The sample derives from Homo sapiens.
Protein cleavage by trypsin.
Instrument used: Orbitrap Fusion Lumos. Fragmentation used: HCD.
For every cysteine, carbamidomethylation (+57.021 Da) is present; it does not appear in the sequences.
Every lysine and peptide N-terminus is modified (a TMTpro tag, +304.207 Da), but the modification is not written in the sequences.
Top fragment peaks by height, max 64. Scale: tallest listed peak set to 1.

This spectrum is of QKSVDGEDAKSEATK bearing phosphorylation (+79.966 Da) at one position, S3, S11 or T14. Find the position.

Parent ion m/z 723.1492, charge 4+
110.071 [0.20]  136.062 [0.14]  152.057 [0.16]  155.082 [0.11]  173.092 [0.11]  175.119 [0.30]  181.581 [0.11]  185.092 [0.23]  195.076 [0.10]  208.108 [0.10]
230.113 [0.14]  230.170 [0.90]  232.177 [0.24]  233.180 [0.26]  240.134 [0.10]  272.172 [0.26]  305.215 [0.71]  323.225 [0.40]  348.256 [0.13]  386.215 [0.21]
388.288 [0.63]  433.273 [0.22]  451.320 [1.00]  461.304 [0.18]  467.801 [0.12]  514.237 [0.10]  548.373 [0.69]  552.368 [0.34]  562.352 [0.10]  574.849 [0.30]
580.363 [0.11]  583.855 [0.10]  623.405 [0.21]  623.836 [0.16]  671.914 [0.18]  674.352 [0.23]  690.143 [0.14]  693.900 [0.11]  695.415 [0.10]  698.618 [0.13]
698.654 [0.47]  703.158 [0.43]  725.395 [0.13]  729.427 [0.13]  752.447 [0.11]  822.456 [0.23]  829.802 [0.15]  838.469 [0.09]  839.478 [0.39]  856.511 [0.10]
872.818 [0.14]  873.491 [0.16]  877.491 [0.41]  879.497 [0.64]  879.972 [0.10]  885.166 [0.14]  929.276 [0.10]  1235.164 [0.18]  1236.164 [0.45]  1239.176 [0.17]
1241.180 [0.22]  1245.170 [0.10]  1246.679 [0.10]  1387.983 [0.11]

Take y_7^2+ at 671.914, y_10^2+ at 822.456 and y_5 at 839.478: this evidence fits S3 and not S11. Ion(s) y_2 at 552.368, y_10^2+ at 822.456 and y_5 at 839.478: match for S3, no match for T14. The site is S3: QKS[+79.9663]VDGEDAKSEATK.

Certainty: 0.99
Interpreted peaks: {"305.22": "whole tag", "433.27": "b_1", "451.32": "y_1", "467.80": "b_3-98^2+", "552.37": "y_2", "574.85": "b_5-98^2+", "623.41": "y_3", "623.84": "b_5^2+", "671.91": "y_7^2+", "698.65": "p-98^4+", "725.40": "b_8-98^2+", "729.43": "y_8^2+", "752.45": "y_4", "822.46": "y_10^2+", "839.48": "y_5", "879.97": "y_11^2+", "1246.68": "b_5"}